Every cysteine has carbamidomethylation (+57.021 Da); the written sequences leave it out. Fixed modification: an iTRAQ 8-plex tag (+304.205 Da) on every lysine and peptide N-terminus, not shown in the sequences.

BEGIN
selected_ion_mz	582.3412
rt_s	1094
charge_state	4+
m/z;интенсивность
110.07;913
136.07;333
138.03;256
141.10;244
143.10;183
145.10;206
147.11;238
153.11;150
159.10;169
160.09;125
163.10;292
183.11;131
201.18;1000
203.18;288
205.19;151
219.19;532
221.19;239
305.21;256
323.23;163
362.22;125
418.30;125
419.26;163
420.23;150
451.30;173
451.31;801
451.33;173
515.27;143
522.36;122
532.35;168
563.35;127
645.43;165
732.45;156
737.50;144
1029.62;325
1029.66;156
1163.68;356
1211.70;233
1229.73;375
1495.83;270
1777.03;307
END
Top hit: KYELSHEVD[-18.0106]LAK
Certainty: 85%
Other candidates: nothing close
Share of listed intensity explained: 39% | Backbone bonds with an ion: 7 of 11 | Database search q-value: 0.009 | Source protein: Legume lectin domain-containing protein (Ahy_A09g041451, A0A445BCT0) | Protein positions: 216-227 | Taxon: Arachis hypogaea | Observed mass: 2325.336 Da | Residues whose order the peaks leave open: Y2-E3, L4-S5, H6-E7, D9-L10
Peak identities: {"110.07": "immonium H", "136.07": "immonium Y", "451.31": "y1", "522.36": "y2", "563.35": "b4-NH3++", "732.45": "y4", "737.50": "b1", "1029.62": "b3", "1163.68": "parent++", "1211.70": "b5-H2O", "1229.73": "b5", "1495.83": "b7"}

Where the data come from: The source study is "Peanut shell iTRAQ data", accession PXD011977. Biological source: Arachis hypogaea. Sample details: run type: fraction series; material: shell; extract: high-pH reversed-phase peptide fraction; itraq channels: mixed treatment conditions. Enzyme: trypsin. The instrument was TripleTOF 5600.